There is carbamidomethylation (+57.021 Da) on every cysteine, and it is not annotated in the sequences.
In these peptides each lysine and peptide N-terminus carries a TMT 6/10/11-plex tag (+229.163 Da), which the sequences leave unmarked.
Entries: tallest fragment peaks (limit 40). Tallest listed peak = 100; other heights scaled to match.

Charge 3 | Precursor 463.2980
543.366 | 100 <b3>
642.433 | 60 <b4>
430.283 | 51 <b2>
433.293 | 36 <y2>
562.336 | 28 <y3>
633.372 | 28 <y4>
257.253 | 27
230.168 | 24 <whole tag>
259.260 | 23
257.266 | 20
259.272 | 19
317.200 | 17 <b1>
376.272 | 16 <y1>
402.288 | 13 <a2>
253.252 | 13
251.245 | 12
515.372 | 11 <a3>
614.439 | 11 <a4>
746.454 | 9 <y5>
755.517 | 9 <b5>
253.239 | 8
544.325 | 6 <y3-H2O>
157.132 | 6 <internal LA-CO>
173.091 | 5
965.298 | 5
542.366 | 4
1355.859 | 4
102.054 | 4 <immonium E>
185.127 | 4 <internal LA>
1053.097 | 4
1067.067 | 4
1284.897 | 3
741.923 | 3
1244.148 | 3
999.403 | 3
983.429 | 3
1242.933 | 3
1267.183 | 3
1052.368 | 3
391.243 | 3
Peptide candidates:
1. SLLVLAEGK | 99%
Elemental formula: C58[13C]8H116N12[15N]2O17; From protein: VWFD domain-containing protein (MGAL_10B075027, A0A8B6DL53); Species: Mytilus galloprovincialis; Observed mass: 1386.872 Da; Stretches of unproven order: none

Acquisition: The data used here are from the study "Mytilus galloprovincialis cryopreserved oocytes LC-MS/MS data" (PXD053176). The sample comes from Mytilus galloprovincialis. Experimental condition: material: oocytes; multiplexed conditions: seawater control, DMSO 1.5 M, ethylene glycol 1.5 M, each cryoprotectant with flash freezing or monitored slow freezing; fraction: 7. Digestion of the proteins employed trypsin. Which instrument? LTQ Orbitrap Elite.